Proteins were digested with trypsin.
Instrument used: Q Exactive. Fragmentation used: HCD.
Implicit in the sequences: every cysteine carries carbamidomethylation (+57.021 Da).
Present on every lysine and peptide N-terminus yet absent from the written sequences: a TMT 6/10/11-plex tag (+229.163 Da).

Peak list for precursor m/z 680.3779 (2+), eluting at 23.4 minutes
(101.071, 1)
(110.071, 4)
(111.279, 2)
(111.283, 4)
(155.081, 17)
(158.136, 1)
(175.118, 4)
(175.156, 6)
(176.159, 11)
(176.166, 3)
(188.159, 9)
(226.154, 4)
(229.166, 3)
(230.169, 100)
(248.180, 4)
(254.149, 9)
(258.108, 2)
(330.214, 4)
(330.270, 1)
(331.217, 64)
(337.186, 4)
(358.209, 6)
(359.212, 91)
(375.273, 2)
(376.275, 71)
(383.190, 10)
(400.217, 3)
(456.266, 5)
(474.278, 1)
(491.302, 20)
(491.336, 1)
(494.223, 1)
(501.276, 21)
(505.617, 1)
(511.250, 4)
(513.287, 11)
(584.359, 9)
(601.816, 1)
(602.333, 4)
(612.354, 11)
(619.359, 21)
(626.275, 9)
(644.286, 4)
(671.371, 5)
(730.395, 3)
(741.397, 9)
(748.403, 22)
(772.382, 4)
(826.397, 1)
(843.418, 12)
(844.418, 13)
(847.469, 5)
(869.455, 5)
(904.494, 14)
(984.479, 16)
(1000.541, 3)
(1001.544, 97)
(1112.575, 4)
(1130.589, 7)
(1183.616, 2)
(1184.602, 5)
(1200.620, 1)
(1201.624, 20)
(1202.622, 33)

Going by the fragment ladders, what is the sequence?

Converting the precursor at m/z 680.3779 (2+) to neutral mass gives 1358.741 Da.

y ions: C-terminus first, starting mass water plus a proton (19.018):
y1 376.275: +357.257 = K(+229.16)
y2 491.302: +115.027 = D
y3 619.359: +128.057 = Q
y4 748.403: +129.044 = E
y5 847.469: +99.066 = V
y6 904.494: +57.025 = G
y7 1001.544: +97.050 = P
MH+ exceeds the last y ion by 358.20, corresponding to E with the terminal +229.16

b series, reading in from the N-terminus, initial value a proton (1.007):
b1 359.212: +358.205 = E with the terminal +229.16
b2 456.266: +97.054 = P
b3 513.287: +57.021 = G
b4 612.354: +99.067 = V
b5 741.397: +129.043 = E
b6 869.455: +128.058 = Q
b7 984.479: +115.024 = D
MH+ less water exceeds the last b ion by 357.26, corresponding to K(+229.16)

It matches EPGVEQDK, which is 1358.745 Da by calculation.

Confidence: secure, 99%
Explained peaks: 376.275 y_1; 491.302 y_2; 619.359 y_3; 748.403 y_4; 847.469 y_5; 904.494 y_6; 1001.544 y_7; 501.276 y_7++; 359.212 b_1; 456.266 b_2; 513.287 b_3; 612.354 b_4; 741.397 b_5; 869.455 b_6; 984.479 b_7; 474.278 y_2-NH3; 602.333 y_3-NH3; 730.395 y_4-H2O; 331.217 a_1; 584.359 a_4; 671.371 precursor-H2O++; 155.081 internal-PG; 254.149 internal-PGV; 258.108 internal-EQ; 383.190 internal-PGVE; 511.250 internal-PGVEQ; 626.275 internal-PGVEQD; 101.071 imm(Q); 230.169 tag ion